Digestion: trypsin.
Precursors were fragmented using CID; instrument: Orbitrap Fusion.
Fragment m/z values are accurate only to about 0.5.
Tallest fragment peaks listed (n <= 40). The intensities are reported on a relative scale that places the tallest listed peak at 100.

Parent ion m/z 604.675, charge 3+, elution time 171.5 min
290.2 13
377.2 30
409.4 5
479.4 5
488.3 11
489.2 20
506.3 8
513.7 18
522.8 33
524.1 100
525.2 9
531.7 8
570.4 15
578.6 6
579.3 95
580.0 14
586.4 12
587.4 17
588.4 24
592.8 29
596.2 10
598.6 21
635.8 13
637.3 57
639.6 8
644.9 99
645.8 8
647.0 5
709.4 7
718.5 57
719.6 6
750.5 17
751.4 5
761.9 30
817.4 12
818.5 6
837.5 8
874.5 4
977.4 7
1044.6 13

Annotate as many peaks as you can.
  290.2 y2
  377.2 y3
  524.1 y4
  637.3 y5
  750.5 y6
  837.5 y7
  817.4 b5
  409.4 b5^2
  874.5 b6
  488.3 b7^2
  531.7 b8^2
  588.4 b9^2
  644.9 b10^2
  761.9 b12^2
  506.3 y4-H2O
  977.4 y9-H2O
  479.4 b7-H2O^2
  1044.6 b8-H2O
  522.8 b8-H2O^2
  579.3 b9-H2O^2
  635.8 b10-H2O^2
  709.4 b11-H2O^2
  718.5 b11^2 or b4
  598.6 prec-H2O^3
  525.2 y4+i
  751.4 y6+i
  818.5 b5+i

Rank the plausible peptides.
(+229.16)-LLDFVGTSLLFSDR [0.99]

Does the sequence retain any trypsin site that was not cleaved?
It has none.

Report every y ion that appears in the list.
y2, y3, y4, y5, y6 and y7.